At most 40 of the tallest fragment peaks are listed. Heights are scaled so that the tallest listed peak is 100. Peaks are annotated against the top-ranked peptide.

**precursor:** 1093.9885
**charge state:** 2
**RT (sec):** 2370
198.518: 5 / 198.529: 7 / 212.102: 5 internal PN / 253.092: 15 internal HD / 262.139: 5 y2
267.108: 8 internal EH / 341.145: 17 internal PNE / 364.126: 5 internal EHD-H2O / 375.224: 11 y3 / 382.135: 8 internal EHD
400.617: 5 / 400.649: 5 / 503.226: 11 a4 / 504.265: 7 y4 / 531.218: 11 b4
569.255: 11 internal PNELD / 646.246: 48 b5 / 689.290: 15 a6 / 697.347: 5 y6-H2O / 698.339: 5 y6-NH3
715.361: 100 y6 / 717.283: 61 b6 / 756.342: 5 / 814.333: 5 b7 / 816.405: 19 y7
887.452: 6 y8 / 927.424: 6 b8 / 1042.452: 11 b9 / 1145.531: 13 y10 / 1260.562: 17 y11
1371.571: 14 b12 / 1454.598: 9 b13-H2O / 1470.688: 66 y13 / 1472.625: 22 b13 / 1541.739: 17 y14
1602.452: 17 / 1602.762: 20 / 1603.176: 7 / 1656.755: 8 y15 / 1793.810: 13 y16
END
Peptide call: YTEHDAPIDEEATPNELDK, confident, 99%
Mods: none
Chemical formula: C93H139N23O38
Calculated mass: 2185.9651 Da
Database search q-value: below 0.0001
Precursor neutral mass: 2185.962 Da

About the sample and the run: Sample origin: Schistosoma mansoni. Peptides were generated by digestion with trypsin. Instrument for these spectra: Q Exactive HF.